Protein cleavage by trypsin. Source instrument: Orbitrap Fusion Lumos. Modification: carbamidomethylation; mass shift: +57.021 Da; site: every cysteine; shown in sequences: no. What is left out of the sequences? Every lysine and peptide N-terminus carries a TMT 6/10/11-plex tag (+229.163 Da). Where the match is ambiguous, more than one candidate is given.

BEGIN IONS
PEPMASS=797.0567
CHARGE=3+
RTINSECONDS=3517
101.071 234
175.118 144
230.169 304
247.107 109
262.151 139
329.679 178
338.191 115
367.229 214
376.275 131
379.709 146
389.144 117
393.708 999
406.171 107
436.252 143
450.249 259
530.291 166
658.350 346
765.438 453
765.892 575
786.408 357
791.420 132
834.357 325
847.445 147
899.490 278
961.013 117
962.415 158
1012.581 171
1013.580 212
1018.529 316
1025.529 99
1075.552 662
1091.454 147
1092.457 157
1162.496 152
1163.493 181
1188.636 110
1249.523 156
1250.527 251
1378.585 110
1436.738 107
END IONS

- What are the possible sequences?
  #1 HYQQLLQSAEQGEQEESR [very high, 99%]

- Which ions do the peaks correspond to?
  101.071 [imm(Q)], 175.118 [y1], 230.169 [intact tag], 262.151 [y2], 329.679 [b3^2], 367.229 [b1], 393.708 [b4^2], 450.249 [b5^2], 530.291 [b2], 658.350 [b3], 786.408 [b4], 834.357 [y7], 899.490 [b5], 962.415 [y8], 1012.581 [b6], 1013.580 [b6 M+1], 1091.454 [y9], 1092.457 [y9 M+1], 1162.496 [y10], 1163.493 [y10 M+1], 1249.523 [y11]

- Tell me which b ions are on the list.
  b1, b2, b3, b4, b5 and b6.